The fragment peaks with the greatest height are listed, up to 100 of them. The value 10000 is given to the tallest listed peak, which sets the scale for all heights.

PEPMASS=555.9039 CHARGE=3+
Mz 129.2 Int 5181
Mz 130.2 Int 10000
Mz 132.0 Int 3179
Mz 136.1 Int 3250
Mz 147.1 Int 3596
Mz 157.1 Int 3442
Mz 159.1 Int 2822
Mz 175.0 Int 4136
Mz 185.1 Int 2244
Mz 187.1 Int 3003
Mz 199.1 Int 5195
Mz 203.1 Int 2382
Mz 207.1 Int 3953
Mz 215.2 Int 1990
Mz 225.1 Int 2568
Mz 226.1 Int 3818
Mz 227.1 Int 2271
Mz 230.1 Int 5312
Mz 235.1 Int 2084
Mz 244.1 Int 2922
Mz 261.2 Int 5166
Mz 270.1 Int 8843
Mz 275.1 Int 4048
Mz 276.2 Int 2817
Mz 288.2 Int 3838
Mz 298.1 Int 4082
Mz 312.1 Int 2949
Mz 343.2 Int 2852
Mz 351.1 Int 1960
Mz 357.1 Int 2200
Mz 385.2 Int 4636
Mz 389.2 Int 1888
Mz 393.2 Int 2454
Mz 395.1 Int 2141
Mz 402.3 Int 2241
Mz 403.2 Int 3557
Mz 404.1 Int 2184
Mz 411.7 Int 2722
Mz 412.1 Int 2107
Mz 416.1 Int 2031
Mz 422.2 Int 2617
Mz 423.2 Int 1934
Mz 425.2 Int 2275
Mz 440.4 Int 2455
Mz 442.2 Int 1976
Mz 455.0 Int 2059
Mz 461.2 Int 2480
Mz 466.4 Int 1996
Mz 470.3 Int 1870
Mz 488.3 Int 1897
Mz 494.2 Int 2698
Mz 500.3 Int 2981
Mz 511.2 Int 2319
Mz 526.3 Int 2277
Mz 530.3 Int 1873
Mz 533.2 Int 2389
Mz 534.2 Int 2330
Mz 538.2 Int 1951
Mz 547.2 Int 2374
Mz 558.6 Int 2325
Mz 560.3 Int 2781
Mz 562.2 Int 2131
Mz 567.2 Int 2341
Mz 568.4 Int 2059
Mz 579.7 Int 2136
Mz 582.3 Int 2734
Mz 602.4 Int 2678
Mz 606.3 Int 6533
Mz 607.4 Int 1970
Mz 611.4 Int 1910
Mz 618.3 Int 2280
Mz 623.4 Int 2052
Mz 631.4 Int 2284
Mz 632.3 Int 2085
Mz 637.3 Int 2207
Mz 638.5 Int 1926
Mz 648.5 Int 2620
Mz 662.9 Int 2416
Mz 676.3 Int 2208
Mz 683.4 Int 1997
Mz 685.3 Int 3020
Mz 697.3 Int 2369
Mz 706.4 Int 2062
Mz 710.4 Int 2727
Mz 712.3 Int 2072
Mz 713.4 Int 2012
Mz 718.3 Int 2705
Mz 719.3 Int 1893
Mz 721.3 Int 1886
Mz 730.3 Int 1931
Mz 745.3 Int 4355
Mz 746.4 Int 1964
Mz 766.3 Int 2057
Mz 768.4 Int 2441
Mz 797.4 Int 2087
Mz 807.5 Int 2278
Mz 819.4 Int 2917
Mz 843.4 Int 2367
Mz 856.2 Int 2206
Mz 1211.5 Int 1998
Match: EWSFNC[Carbamidomethyl]HVTEDNK (99%)
Molecular formula: C71H100N20O25S; Backbone bonds with an ion: 4 of 12; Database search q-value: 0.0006; Source protein: prolyl oligopeptidase (Tery_3157, Q10ZN9); Residues: 233-245; Species: Trichodesmium erythraeum; Neutral mass: 1664.690 Da
Labelled peaks: y1 147.1 | y2 261.2 | y5 606.3 | b3 403.2 | y1-H2O 129.2 | b2-H2O 298.1 | b3-H2O 385.2 | a2 288.2 | y7 2+ or y10 3+ 422.2 | imm(W) 159.1 | y5 isotope 607.4

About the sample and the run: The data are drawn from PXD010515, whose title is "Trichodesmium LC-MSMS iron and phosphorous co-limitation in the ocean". Sample from Trichodesmium erythraeum IMS101. Sample details: strain: IMS101. Digested with trypsin. The spectra were recorded on Orbitrap Fusion. MS2 resolution: low (0.5 m/z tolerance).